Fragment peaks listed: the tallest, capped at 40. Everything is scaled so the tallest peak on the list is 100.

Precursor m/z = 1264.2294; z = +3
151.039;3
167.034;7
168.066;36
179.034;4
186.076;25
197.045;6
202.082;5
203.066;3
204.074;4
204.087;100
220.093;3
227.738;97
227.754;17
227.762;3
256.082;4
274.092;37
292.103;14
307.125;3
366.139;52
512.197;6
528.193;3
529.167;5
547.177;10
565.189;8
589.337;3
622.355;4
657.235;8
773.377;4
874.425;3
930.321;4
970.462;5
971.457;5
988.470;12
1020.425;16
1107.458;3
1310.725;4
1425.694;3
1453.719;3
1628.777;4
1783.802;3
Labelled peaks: 1020.425 is y10; 988.470 is b10; 971.457 is b10-NH3; 970.462 is b10-H2O; 202.082 is y2-H2O; 773.377 is b8; 203.066 is y2-NH3; 307.125 is y3; 1107.458 is y11; 220.093 is y2; 874.425 is b9; 1453.719 is b15
Peptide: SLTGQNTATNPPGLTGVGFSSSSSSSSSSSPSNENATSNS
Confidence: 0.60
Runners-up: none found

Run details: Proteolytic enzyme: trypsin. Dissociation method: HCD.